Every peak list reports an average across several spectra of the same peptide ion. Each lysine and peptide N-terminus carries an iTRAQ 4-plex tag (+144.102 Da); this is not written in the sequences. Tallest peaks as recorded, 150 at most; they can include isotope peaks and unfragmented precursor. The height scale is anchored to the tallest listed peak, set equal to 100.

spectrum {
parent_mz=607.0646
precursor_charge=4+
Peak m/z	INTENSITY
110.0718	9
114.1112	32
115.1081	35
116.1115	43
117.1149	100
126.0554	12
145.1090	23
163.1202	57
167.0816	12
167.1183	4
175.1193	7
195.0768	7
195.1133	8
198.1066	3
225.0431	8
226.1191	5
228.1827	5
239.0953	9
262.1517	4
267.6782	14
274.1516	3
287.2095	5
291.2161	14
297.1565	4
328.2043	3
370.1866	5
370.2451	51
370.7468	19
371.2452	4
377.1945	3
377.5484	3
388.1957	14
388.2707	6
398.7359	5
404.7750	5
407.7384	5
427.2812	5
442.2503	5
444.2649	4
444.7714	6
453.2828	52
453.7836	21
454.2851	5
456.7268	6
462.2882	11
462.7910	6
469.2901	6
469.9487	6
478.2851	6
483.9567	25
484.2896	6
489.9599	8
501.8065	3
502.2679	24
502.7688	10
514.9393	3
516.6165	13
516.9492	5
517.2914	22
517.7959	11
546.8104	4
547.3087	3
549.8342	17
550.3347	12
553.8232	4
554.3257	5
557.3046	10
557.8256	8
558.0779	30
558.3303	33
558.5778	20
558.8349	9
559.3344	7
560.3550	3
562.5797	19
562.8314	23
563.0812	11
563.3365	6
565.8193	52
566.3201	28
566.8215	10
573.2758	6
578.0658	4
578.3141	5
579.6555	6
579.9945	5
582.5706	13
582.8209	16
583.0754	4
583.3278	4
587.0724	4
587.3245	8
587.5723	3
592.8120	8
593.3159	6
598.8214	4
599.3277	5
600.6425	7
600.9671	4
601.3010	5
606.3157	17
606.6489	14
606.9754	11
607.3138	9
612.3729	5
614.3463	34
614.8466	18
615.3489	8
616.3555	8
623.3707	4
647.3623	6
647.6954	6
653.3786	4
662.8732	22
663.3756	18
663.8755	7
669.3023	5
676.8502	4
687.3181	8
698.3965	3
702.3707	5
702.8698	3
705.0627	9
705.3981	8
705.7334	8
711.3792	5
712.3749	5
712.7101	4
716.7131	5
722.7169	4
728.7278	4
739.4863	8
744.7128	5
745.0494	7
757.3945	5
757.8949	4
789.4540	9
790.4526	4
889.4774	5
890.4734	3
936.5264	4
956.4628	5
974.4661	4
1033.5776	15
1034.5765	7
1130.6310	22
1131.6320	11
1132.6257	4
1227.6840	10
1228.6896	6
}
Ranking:
1. RKPS[Phospho]PS[Phospho]PPPPTATESRK	confident
Modified residues: phosphorylation on S4 and phosphorylation on S6 | Elemental formula: C91[13C]9H171N28[15N]3O34P2 | Matched intensity: 45% | Bonds covered: 8 of 16 | Protein: SWI/SNF complex subunit SMARCC1 (Smarcc1, P97496) | Protein's organism: Mus musculus | Residues the ladder does not order: R1-K2, P3-S6, T11-E14, S15-R16
Marked peaks: 114.1112: reporter ion, 115.1081: reporter ion, 116.1115: reporter ion, 117.1149: reporter ion, 145.1090: intact tag, 267.6782: y3++, 287.2095: b2++, 291.2161: y1, 370.2451: b4-H3PO4++, 370.7468: b4-H3PO4++ 13C, 371.2452: b4-H3PO4++ 13C2, 377.5484: y9+++, 442.2503: y11+++, 502.2679: b6-H3PO4++, 502.7688: b6-H3PO4++ 13C, 517.2914: y8++, 517.7959: y8++ 13C, 557.3046: y9-NH3++, 565.8193: y9++, 566.3201: y9++ 13C, 566.8215: y9++ 13C2, 582.5706: parent-H3PO4++++, 582.8209: parent-H3PO4++++ 13C, 583.0754: parent-H3PO4++++ 13C2, 583.3278: parent-H3PO4++++ 13C3, 599.3277: b8-H3PO4++, 614.3463: y10++, 614.8466: y10++ 13C, 615.3489: y10++ 13C2, 662.8732: y11++, 663.3756: y11++ 13C, 663.8755: y11++ 13C2, 739.4863: b4-H3PO4, 936.5264: y7, 1033.5776: y8, 1034.5765: y8 13C, 1130.6310: y9, 1131.6320: y9 13C, 1132.6257: y9 13C2, 1227.6840: y10, 1228.6896: y10 13C

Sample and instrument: Organism of origin: Mus musculus. Fragmentation was carried out by HCD.